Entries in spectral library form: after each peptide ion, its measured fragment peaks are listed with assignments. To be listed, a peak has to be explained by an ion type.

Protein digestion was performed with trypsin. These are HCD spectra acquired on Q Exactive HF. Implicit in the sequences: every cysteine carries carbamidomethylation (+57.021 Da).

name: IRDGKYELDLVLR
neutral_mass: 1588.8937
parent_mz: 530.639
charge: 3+
m/z;I(rel);Ion
136.076;100;Imm-Y
175.119;30;y1+
201.123;11;internal LD-CO
229.119;7;internal LD
253.166;6;b2-NH3+
265.118;8;internal YE-CO
271.178;8;y2-NH3+
288.203;9;y2+
293.114;6;internal YE
387.270;10;y3+
500.356;24;y4+
570.337;12;b5+
615.382;28;y5+
728.466;18;y6+
857.510;8;y7+
862.436;6;b7+
END
Conf.: 0.99

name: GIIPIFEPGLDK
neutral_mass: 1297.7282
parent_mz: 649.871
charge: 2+
m/z;I(rel);Ion
120.081;61;Imm-F
129.102;29;y1-H2O+
130.086;11;y1-NH3+
143.118;50;a2+
147.113;21;y1+
155.081;6;internal PG
171.113;37;b2+
183.149;100;internal IP-CO
211.144;44;internal IP
262.141;8;y2+
268.166;8;internal PGL
284.197;7;b3+
358.215;9;internal PIF
383.194;17;internal PGLD
487.257;13;internal PIFE
511.288;7;y5-H2O+
529.299;86;y5+
640.331;9;y6-H2O+
658.342;9;y6+
805.411;44;y7+
918.494;14;y8+
1015.546;37;y9+
END
Conf.: 0.99

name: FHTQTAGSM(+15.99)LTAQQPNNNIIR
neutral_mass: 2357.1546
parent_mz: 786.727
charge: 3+
m/z;I(rel);Ion
129.066;4;internal AG
145.097;4;internal TA-CO
173.092;6;internal TA
175.119;18;y1+
187.144;4;internal LT-CO
197.129;4;internal LT-H2O
200.103;9;internal AQ
215.139;4;internal LT
239.114;6;internal HT
285.135;25;b2+
288.203;9;y2+
386.182;5;b3+
420.739;4;y7++
514.241;4;b4+
597.279;4;b5-H2O+
615.289;4;b5+
629.376;5;y5+
668.314;5;b6-H2O+
686.325;7;b6+
812.370;10;b8-H2O+
823.445;7;y7-NH3+
830.379;8;b8+
840.470;100;y7+
951.504;7;y8-NH3+
959.405;7;b9-H2O+
968.527;21;y8+
977.415;13;b9+
1079.560;8;y9-NH3+
1090.500;7;b10+
1096.586;16;y9+
1167.624;12;y10+
1268.671;6;y11+
END
Conf.: 0.99

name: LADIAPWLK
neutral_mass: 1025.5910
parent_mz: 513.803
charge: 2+
m/z;I(rel);Ion
129.102;24;y1-H2O+
130.086;8;y1-NH3+
141.102;4;internal AP-CO
147.113;15;y1+
157.133;100;a2+
159.092;10;Imm-W
169.097;4;internal AP
185.128;48;b2+
201.125;17;internal DI-CO
229.119;5;internal DI
242.188;4;y2-H2O+
256.145;16;internal PW-CO
260.197;13;y2+
284.139;31;internal PW
300.156;30;b3+
355.175;7;internal APW
397.222;16;internal PWL
446.278;6;y3+
468.260;6;internal IAPW
543.330;49;y4+
614.367;20;y5+
727.445;8;y6+
842.478;17;y7+
913.518;10;y8+
END
Conf.: 0.99